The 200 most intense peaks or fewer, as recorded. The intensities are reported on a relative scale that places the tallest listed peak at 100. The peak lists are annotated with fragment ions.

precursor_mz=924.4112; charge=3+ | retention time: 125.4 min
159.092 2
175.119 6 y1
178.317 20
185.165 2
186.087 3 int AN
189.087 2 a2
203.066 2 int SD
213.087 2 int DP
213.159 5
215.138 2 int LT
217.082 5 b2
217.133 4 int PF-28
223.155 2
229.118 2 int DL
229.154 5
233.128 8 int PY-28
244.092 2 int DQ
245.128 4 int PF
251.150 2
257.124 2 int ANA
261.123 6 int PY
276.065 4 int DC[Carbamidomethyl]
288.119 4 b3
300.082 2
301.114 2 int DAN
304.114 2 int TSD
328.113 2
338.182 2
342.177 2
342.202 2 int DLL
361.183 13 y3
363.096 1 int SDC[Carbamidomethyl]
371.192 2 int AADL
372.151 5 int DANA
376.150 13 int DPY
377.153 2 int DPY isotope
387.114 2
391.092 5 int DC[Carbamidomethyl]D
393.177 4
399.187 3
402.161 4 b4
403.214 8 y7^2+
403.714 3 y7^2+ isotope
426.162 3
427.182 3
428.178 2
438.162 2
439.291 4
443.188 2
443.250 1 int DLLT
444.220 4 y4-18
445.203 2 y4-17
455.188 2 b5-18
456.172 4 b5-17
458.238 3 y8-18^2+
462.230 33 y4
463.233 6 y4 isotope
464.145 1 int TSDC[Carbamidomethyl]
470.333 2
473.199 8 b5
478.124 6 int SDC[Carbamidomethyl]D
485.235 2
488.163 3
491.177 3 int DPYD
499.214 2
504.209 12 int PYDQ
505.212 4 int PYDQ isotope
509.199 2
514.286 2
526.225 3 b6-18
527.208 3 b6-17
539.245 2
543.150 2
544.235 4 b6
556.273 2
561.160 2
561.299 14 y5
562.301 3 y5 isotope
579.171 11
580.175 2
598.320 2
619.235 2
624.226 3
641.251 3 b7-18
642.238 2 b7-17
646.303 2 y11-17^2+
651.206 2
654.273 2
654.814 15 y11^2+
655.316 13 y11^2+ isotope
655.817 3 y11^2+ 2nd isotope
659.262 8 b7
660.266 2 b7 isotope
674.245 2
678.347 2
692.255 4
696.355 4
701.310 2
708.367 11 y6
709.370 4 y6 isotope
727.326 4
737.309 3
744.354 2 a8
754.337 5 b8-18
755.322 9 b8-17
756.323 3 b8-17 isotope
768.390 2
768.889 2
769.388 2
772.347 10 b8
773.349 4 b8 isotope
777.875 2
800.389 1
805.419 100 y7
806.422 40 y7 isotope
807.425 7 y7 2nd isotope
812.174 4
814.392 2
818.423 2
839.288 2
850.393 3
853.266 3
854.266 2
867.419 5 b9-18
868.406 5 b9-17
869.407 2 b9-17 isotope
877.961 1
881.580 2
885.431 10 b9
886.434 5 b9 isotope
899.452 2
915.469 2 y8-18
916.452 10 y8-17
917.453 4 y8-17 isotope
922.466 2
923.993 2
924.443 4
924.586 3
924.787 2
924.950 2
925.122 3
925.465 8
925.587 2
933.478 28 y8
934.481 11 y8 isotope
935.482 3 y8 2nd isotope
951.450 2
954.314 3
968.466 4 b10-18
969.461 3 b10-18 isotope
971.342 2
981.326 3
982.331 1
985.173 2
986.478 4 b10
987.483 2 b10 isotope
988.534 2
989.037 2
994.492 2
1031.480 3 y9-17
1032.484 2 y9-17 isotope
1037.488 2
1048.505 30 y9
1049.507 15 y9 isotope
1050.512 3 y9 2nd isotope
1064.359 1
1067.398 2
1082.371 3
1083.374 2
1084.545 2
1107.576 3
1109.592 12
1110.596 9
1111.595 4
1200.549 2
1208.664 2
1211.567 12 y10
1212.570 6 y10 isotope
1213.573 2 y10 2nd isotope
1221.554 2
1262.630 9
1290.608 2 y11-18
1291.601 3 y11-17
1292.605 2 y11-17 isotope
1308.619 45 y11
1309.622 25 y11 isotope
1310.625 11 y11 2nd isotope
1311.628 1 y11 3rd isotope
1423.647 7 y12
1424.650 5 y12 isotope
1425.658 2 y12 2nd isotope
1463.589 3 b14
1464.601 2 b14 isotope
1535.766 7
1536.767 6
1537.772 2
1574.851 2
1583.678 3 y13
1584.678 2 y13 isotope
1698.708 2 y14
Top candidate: TDANAADLLTSDC[Carbamidomethyl]DPYDQPFVTGER [0.99]
PTMs: carbamidomethylation on C13; Formula: C116H175N31O46S; Calculated monoisotopic mass: 2770.2028 Da; Share of listed intensity explained: 73%; Cleavages seen: 22 of 24

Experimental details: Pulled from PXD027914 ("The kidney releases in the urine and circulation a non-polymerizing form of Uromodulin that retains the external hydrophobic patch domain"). Experimental condition: organism: Homo sapiens; method: Orbitrap Fusion Lumos, trypsin digest, EThcD. Cleavage enzyme: trypsin. Ion dissociation was performed by HCD.